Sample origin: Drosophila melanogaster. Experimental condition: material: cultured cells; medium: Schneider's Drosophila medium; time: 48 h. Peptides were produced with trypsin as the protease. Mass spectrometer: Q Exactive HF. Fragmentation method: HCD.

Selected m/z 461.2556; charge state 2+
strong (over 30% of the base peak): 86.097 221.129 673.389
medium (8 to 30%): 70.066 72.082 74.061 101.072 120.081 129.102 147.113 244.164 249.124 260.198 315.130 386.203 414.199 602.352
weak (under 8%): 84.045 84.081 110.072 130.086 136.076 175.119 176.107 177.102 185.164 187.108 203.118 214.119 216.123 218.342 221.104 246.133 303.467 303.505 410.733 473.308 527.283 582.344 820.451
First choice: TFAENVIK [very high, 99%]
Theoretical neutral mass: 920.4967 Da
Bond coverage: 6 of 7
Protein match: S-methyl-5'-thioadenosine phosphorylase (Mtap, Q9V813)
Species: Drosophila melanogaster
Order not shown by the fragments: N5-V6
Peak labels: y(1) (147.11), y(2) (260.20), y(4) (473.31), y(5) (602.35), y(6) (673.39), y(7) (820.45), y(7)++ (410.73), b(2) (249.12), y(1)-H2O (129.10), y(1)-NH3 (130.09), a(1) (74.06), a(2) (221.13), internal NV (214.12), internal AEN (315.13), internal AENV (414.20), immonium V (72.08), immonium E-H2O (84.05), immonium K-NH3 (84.08), immonium L/I (86.10), immonium F (120.08)